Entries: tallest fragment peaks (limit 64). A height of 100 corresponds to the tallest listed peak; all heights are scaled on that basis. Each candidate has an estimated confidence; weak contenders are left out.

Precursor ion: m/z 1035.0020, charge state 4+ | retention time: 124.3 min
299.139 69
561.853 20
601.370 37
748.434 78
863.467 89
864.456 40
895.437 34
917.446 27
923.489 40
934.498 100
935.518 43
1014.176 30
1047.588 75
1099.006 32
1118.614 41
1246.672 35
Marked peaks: y5 601.370, y6 748.434, y7 863.467, y8 934.498, y9 1047.588, y10 1118.614, y11 1246.672, a2 299.139
Peptide: YYGESLPFGQDSFKDSQHLNFLTSEQALADFAELIR
Confidence: tentative

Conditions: In terms of species, the sample is from Mus musculus. The proteins underwent trypsin digestion. Tandem mass spectra were obtained on Orbitrap Exploris 480 by means of HCD fragmentation.